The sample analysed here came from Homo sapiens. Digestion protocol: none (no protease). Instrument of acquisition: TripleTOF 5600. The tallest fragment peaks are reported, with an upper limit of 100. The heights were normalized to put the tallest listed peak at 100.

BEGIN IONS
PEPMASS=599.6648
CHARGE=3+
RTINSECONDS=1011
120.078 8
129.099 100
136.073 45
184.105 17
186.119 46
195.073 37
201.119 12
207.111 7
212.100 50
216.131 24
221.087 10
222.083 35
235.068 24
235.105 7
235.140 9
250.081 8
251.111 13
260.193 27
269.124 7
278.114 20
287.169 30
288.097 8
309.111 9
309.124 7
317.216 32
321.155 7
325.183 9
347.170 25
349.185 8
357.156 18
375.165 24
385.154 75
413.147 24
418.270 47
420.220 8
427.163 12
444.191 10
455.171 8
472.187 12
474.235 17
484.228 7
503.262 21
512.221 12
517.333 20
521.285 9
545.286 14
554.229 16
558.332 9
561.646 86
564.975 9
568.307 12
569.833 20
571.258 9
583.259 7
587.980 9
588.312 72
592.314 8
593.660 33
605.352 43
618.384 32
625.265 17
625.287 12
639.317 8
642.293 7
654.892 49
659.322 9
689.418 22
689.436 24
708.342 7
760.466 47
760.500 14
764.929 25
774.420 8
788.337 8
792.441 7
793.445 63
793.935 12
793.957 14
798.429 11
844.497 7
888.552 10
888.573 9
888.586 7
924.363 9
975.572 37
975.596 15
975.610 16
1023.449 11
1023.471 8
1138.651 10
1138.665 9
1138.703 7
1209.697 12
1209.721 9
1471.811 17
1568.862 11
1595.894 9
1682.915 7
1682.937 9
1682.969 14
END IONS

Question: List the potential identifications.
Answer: NPGGYVAYSKAATVTGKL (almost certain)

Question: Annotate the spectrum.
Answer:
* 136.073 = Imm-Y
* 184.105 = a2+
* 195.073 = b2-NH3+
* 201.119 = y4-NH3++
* 207.111 = int. AY-CO
* 212.100 = b2+
* 216.131 = int. SK
* 235.105 = int. AY
* 251.111 = b3-H2O+
* 260.193 = y2+
* 269.124 = b3+
* 278.114 = int. GGY
* 287.169 = int. SKA
* 309.124 = b4-NH3+
* 317.216 = y3+
* 375.165 = int. PGGY
* 418.270 = y4+
* 472.187 = b5-NH3+
* 474.235 = int. PGGYV
* 517.333 = y5+
* 561.646 = y17+++
* 569.833 = y11++
* 571.258 = b6-NH3+
* 593.660 = precursor-H2O+++
* 605.352 = y12++
* 618.384 = y6+
* 642.293 = b7-NH3+
* 654.892 = y13++
* 659.322 = b7+
* 689.418 = y7+
* 760.466 = y8+
* 764.929 = y15++
* 793.445 = y16++
* 793.935 = y16++ isotope
* 793.957 = y16++ isotope
* 888.552 = y9+
* 975.572 = y10+
* 1138.651 = y11+
* 1209.697 = y12+
* 1471.811 = y14+
* 1568.862 = y16-NH3+
* 1682.915 = y17+